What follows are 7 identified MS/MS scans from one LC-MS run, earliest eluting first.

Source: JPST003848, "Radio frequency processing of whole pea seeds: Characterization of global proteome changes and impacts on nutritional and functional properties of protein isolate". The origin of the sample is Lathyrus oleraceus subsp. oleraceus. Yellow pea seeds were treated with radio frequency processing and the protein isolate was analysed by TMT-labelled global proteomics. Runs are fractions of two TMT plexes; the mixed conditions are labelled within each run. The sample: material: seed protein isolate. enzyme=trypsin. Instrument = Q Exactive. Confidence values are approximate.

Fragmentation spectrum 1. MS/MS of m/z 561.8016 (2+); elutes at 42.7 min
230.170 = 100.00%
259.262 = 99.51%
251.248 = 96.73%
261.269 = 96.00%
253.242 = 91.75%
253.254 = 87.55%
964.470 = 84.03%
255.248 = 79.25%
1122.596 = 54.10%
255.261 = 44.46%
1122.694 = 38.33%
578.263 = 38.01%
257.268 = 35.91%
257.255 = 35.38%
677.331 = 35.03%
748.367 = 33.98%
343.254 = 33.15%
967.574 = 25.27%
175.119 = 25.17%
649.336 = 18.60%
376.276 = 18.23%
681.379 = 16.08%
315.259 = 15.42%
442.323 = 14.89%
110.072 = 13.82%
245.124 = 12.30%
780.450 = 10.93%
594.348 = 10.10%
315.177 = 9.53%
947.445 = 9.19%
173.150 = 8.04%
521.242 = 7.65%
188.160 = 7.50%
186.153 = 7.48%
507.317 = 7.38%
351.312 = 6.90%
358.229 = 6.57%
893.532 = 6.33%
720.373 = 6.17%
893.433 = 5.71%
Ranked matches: {"[+229.1629]-AC[+45.9877]AGVASLR": "90%"}
Neutral mass: 1121.589 Da
Ions assigned:
230.170 = 100.00% "cleaved tag"
259.262 = 99.51% "none"
251.248 = 96.73% "none"
261.269 = 96.00% "none"
253.242 = 91.75% "none"
253.254 = 87.55% "none"
964.470 = 84.03% "none"
255.248 = 79.25% "none"
1122.596 = 54.10% "prec"
255.261 = 44.46% "none"
1122.694 = 38.33% "none"
578.263 = 38.01% "b4"
257.268 = 35.91% "none"
257.255 = 35.38% "none"
677.331 = 35.03% "b5"
748.367 = 33.98% "b6"
343.254 = 33.15% "none"
967.574 = 25.27% "none"
175.119 = 25.17% "y1"
649.336 = 18.60% "a5"
376.276 = 18.23% "none"
681.379 = 16.08% "none"
315.259 = 15.42% "none"
442.323 = 14.89% "none"
110.072 = 13.82% "none"
245.124 = 12.30% "none"
780.450 = 10.93% "none"
594.348 = 10.10% "none"
315.177 = 9.53% "none"
947.445 = 9.19% "none"
173.150 = 8.04% "none"
521.242 = 7.65% "b3"
188.160 = 7.50% "none"
186.153 = 7.48% "none"
507.317 = 7.38% "none"
351.312 = 6.90% "none"
358.229 = 6.57% "none"
893.532 = 6.33% "none"
720.373 = 6.17% "a6"
893.433 = 5.71% "none"

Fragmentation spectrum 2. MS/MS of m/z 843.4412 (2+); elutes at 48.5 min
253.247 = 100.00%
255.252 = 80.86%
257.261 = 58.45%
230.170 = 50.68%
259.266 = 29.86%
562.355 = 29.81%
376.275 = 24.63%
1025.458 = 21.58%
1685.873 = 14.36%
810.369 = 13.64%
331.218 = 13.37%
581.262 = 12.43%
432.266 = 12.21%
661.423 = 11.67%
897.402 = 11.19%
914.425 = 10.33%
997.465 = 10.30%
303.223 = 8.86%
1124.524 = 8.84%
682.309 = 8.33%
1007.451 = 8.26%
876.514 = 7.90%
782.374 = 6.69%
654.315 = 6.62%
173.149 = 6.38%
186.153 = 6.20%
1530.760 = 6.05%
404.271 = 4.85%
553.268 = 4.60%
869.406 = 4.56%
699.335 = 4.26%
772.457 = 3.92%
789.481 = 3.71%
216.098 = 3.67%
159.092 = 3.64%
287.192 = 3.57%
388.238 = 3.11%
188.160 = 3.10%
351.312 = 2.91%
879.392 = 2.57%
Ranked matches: {"[+229.1629]-TTC[+45.9877]TQSQVWK[+229.1629]": "90%"}
Neutral mass: 1684.868 Da
Ions assigned:
253.247 = 100.00% "none"
255.252 = 80.86% "none"
257.261 = 58.45% "none"
230.170 = 50.68% "cleaved tag"
259.266 = 29.86% "none"
562.355 = 29.81% "y2"
376.275 = 24.63% "y1"
1025.458 = 21.58% "b7"
1685.873 = 14.36% "prec"
810.369 = 13.64% "b5"
331.218 = 13.37% "b1"
581.262 = 12.43% "b3"
432.266 = 12.21% "b2"
661.423 = 11.67% "y3"
897.402 = 11.19% "b6"
914.425 = 10.33% "none"
997.465 = 10.30% "a7"
303.223 = 8.86% "a1"
1124.524 = 8.84% "b8"
682.309 = 8.33% "b4"
1007.451 = 8.26% "b7-H2O"
876.514 = 7.90% "y5"
782.374 = 6.69% "a5"
654.315 = 6.62% "a4"
173.149 = 6.38% "none"
186.153 = 6.20% "none"
1530.760 = 6.05% "none"
404.271 = 4.85% "a2"
553.268 = 4.60% "a3"
869.406 = 4.56% "a6"
699.335 = 4.26% "none"
772.457 = 3.92% "y4-NH3"
789.481 = 3.71% "y4"
216.098 = 3.67% "none"
159.092 = 3.64% "W immonium"
287.192 = 3.57% "none"
388.238 = 3.11% "none"
188.160 = 3.10% "none"
351.312 = 2.91% "none"
879.392 = 2.57% "b6-H2O"

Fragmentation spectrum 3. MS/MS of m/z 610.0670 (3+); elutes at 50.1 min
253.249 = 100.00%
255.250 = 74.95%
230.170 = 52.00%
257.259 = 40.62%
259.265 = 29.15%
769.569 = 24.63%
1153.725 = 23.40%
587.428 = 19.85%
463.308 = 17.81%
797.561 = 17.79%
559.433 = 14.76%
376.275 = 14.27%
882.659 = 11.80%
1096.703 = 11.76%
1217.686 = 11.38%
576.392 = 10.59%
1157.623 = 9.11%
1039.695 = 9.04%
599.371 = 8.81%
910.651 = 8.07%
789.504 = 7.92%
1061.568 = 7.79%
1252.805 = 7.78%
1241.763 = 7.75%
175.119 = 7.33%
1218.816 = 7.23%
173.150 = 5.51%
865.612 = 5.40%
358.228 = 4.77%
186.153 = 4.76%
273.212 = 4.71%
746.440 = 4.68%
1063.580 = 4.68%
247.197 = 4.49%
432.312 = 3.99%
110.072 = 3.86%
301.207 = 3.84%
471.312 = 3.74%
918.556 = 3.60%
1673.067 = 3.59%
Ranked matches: {"(tmt)-K(tmt)PIIEGGVISK(tmt)": "99%"}
PTMs: a TMT 6/10/11-plex tag on the N-terminus, a TMT 6/10/11-plex tag on K1 and a TMT 6/10/11-plex tag on K11
Calculated mass: 1827.1802 Da
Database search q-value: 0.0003
Neutral mass: 1827.179 Da
Ions assigned:
253.249 = 100.00% "none"
255.250 = 74.95% "none"
230.170 = 52.00% "cleaved tag"
257.259 = 40.62% "none"
259.265 = 29.15% "none"
769.569 = 24.63% "a3"
1153.725 = 23.40% "b7"
587.428 = 19.85% "b1"
463.308 = 17.81% "y2"
797.561 = 17.79% "b3"
559.433 = 14.76% "a1"
376.275 = 14.27% "y1"
882.659 = 11.80% "a4"
1096.703 = 11.76% "b6"
1217.686 = 11.38% "none"
576.392 = 10.59% "y3"
1157.623 = 9.11% "none"
1039.695 = 9.04% "b5"
599.371 = 8.81% "none"
910.651 = 8.07% "b4"
789.504 = 7.92% "y6"
1061.568 = 7.79% "none"
1252.805 = 7.78% "b8"
1241.763 = 7.75% "y10"
175.119 = 7.33% "none"
1218.816 = 7.23% "none"
173.150 = 5.51% "none"
865.612 = 5.40% "none"
358.228 = 4.77% "y5-NH3++"
186.153 = 4.76% "none"
273.212 = 4.71% "none"
746.440 = 4.68% "none"
1063.580 = 4.68% "none"
247.197 = 4.49% "none"
432.312 = 3.99% "none"
110.072 = 3.86% "none"
301.207 = 3.84% "none"
471.312 = 3.74% "none"
918.556 = 3.60% "y7"
1673.067 = 3.59% "none"

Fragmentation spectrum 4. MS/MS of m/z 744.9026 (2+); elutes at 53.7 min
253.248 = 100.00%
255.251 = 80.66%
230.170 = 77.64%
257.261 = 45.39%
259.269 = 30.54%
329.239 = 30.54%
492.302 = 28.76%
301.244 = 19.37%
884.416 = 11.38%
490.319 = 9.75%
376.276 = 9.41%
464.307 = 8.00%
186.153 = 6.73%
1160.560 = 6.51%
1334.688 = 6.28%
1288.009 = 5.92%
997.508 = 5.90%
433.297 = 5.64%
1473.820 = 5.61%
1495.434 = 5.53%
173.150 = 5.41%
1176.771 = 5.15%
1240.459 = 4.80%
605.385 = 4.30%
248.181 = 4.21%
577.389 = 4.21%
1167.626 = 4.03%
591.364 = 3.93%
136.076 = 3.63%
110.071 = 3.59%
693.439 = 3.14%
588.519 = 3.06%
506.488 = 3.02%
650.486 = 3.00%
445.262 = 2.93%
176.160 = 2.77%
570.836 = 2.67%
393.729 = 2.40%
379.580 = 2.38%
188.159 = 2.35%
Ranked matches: {"[+229.1629]-VYIGSC[+45.9877]TGGK[+229.1629]": "90%"}
Neutral mass: 1487.791 Da
Ions assigned:
253.248 = 100.00% "none"
255.251 = 80.66% "none"
230.170 = 77.64% "cleaved tag"
257.261 = 45.39% "none"
259.269 = 30.54% "none"
329.239 = 30.54% "b1"
492.302 = 28.76% "b2"
301.244 = 19.37% "a1"
884.416 = 11.38% "y7"
490.319 = 9.75% "y3"
376.276 = 9.41% "y1"
464.307 = 8.00% "a2"
186.153 = 6.73% "none"
1160.560 = 6.51% "y9"
1334.688 = 6.28% "none"
1288.009 = 5.92% "none"
997.508 = 5.90% "y8"
433.297 = 5.64% "y2"
1473.820 = 5.61% "none"
1495.434 = 5.53% "none"
173.150 = 5.41% "none"
1176.771 = 5.15% "none"
1240.459 = 4.80% "none"
605.385 = 4.30% "b3"
248.181 = 4.21% "none"
577.389 = 4.21% "a3"
1167.626 = 4.03% "none"
591.364 = 3.93% "y4"
136.076 = 3.63% "Y immonium"
110.071 = 3.59% "none"
693.439 = 3.14% "none"
588.519 = 3.06% "none"
506.488 = 3.02% "none"
650.486 = 3.00% "none"
445.262 = 2.93% "none"
176.160 = 2.77% "none"
570.836 = 2.67% "none"
393.729 = 2.40% "none"
379.580 = 2.38% "none"
188.159 = 2.35% "none"

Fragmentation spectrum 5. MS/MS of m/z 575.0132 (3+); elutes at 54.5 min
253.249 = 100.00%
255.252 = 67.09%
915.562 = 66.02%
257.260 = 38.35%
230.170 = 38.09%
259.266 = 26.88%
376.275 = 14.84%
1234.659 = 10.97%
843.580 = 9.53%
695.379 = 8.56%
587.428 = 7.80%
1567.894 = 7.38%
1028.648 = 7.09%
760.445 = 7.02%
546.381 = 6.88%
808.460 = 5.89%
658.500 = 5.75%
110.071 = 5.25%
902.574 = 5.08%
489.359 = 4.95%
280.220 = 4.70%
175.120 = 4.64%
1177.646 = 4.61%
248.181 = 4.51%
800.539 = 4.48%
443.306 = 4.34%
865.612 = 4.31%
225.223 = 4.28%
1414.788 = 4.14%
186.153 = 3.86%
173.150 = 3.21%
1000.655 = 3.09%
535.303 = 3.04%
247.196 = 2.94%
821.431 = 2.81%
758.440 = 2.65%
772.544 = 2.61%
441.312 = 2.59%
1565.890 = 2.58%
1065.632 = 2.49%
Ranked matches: {"[+229.1629]-K[+229.1629]VNDLC[+45.9877]GIK[+229.1629]": "90%"}
Neutral mass: 1722.018 Da
Ions assigned:
253.249 = 100.00% "none"
255.252 = 67.09% "none"
915.562 = 66.02% "b4"
257.260 = 38.35% "none"
230.170 = 38.09% "cleaved tag"
259.266 = 26.88% "none"
376.275 = 14.84% "y1"
1234.659 = 10.97% "b7"
843.580 = 9.53% "none"
695.379 = 8.56% "y4"
587.428 = 7.80% "b1"
1567.894 = 7.38% "none"
1028.648 = 7.09% "b5"
760.445 = 7.02% "none"
546.381 = 6.88% "y3"
808.460 = 5.89% "y5"
658.500 = 5.75% "a2"
110.071 = 5.25% "none"
902.574 = 5.08% "none"
489.359 = 4.95% "y2"
280.220 = 4.70% "none"
175.120 = 4.64% "none"
1177.646 = 4.61% "b6"
248.181 = 4.51% "none"
800.539 = 4.48% "b3"
443.306 = 4.34% "none"
865.612 = 4.31% "none"
225.223 = 4.28% "none"
1414.788 = 4.14% "none"
186.153 = 3.86% "none"
173.150 = 3.21% "none"
1000.655 = 3.09% "a5"
535.303 = 3.04% "none"
247.196 = 2.94% "none"
821.431 = 2.81% "none"
758.440 = 2.65% "none"
772.544 = 2.61% "a3"
441.312 = 2.59% "none"
1565.890 = 2.58% "none"
1065.632 = 2.49% "none"

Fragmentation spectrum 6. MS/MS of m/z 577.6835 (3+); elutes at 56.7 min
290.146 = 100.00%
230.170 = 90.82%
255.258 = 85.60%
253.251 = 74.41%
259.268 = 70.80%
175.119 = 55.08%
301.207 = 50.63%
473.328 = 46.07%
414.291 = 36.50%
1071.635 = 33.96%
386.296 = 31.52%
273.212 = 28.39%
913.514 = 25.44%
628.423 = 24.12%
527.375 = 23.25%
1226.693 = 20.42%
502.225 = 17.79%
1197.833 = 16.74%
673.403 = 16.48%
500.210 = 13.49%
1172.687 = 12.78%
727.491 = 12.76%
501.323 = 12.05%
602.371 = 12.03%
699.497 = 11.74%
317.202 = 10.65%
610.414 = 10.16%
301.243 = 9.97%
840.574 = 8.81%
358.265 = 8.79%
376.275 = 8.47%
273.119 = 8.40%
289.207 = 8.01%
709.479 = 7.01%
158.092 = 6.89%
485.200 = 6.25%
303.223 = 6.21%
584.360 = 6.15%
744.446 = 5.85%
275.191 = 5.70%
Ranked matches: {"(tmt)-SAITAASNLSIPK(tmt)": "90%"}
PTMs: a TMT 6/10/11-plex tag on the N-terminus and a TMT 6/10/11-plex tag on K13
Calculated mass: 1730.0344 Da
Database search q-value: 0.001
Neutral mass: 1730.029 Da
Ions assigned:
290.146 = 100.00% "none"
230.170 = 90.82% "cleaved tag"
255.258 = 85.60% "none"
253.251 = 74.41% "none"
259.268 = 70.80% "none"
175.119 = 55.08% "none"
301.207 = 50.63% "none"
473.328 = 46.07% "y2"
414.291 = 36.50% "none"
1071.635 = 33.96% "none"
386.296 = 31.52% "none"
273.212 = 28.39% "none"
913.514 = 25.44% "none"
628.423 = 24.12% "none"
527.375 = 23.25% "none"
1226.693 = 20.42% "none"
502.225 = 17.79% "none"
1197.833 = 16.74% "none"
673.403 = 16.48% "b5"
500.210 = 13.49% "none"
1172.687 = 12.78% "none"
727.491 = 12.76% "none"
501.323 = 12.05% "b3"
602.371 = 12.03% "b4"
699.497 = 11.74% "none"
317.202 = 10.65% "b1"
610.414 = 10.16% "none"
301.243 = 9.97% "none"
840.574 = 8.81% "none"
358.265 = 8.79% "y1-H2O"
376.275 = 8.47% "y1"
273.119 = 8.40% "none"
289.207 = 8.01% "a1"
709.479 = 7.01% "none"
158.092 = 6.89% "none"
485.200 = 6.25% "none"
303.223 = 6.21% "none"
584.360 = 6.15% "b4-H2O"
744.446 = 5.85% "b6"
275.191 = 5.70% "none"

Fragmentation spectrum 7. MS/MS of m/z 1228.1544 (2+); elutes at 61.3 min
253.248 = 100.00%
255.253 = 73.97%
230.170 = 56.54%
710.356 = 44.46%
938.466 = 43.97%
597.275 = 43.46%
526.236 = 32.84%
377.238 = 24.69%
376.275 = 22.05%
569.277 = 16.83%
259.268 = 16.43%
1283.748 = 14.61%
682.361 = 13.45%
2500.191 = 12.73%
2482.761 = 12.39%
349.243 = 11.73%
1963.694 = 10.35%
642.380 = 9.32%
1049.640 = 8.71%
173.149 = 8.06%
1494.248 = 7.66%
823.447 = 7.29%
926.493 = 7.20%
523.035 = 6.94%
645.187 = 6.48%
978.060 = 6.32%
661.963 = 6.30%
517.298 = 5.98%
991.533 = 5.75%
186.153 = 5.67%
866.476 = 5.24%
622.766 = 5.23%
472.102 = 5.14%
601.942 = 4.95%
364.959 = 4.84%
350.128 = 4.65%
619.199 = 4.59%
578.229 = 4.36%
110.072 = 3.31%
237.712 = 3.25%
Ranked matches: {"[+229.1629]-FC[+45.9877]ALIDYAPHSNK[+229.1629]DK[+229.1629]": "90%"}
Neutral mass: 2454.294 Da
Ions assigned:
253.248 = 100.00% "none"
255.253 = 73.97% "none"
230.170 = 56.54% "cleaved tag"
710.356 = 44.46% "b4"
938.466 = 43.97% "b6"
597.275 = 43.46% "b3"
526.236 = 32.84% "b2"
377.238 = 24.69% "b1"
376.275 = 22.05% "y1"
569.277 = 16.83% "a3"
259.268 = 16.43% "none"
1283.748 = 14.61% "y7"
682.361 = 13.45% "a4"
2500.191 = 12.73% "none"
2482.761 = 12.39% "none"
349.243 = 11.73% "a1"
1963.694 = 10.35% "none"
642.380 = 9.32% "y7++"
1049.640 = 8.71% "y5"
173.149 = 8.06% "none"
1494.248 = 7.66% "none"
823.447 = 7.29% "b5"
926.493 = 7.20% "none"
523.035 = 6.94% "none"
645.187 = 6.48% "none"
978.060 = 6.32% "none"
661.963 = 6.30% "none"
517.298 = 5.98% "none"
991.533 = 5.75% "none"
186.153 = 5.67% "none"
866.476 = 5.24% "none"
622.766 = 5.23% "none"
472.102 = 5.14% "none"
601.942 = 4.95% "none"
364.959 = 4.84% "none"
350.128 = 4.65% "none"
619.199 = 4.59% "none"
578.229 = 4.36% "none"
110.072 = 3.31% "H immonium"
237.712 = 3.25% "none"